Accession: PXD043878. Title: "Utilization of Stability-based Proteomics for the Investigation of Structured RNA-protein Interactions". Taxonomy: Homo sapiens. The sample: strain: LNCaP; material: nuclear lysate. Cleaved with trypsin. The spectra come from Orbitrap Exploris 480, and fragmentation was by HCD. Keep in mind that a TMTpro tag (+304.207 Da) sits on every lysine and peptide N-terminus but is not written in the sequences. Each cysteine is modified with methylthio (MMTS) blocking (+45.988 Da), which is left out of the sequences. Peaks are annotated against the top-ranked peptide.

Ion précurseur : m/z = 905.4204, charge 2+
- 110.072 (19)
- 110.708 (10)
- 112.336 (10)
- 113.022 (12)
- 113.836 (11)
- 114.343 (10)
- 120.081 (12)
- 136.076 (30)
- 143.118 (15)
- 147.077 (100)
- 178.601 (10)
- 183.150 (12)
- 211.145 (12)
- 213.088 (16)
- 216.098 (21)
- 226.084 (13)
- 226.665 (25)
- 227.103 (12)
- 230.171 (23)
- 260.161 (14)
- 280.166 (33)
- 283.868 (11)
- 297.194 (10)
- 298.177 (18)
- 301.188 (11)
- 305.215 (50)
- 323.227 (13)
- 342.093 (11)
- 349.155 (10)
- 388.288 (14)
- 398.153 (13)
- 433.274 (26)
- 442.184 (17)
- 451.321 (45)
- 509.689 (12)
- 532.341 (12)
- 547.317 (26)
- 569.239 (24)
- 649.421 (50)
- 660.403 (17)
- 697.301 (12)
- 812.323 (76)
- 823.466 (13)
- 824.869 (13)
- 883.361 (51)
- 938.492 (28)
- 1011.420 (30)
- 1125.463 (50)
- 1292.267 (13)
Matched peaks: 147.077 = y1; 216.098 = int(SAG); 260.161 = y2; 280.166 = int(PLS-H2O); 298.177 = int(PLS); 305.215 = intact tag; 569.239 = b2; 697.301 = b3; 812.323 = b4; 883.361 = b5; 1011.420 = b6; 1125.463 = b7
Match: CDQDAQNPLSAGLQ
Probability correct: 99%
Chemical formula: C67[13C]7H121N19[15N]2O27S2 | Precursor mass error: -5.3 ppm | Share of listed intensity explained: 44% | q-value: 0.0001 | Specificity: one end was not made by the enzyme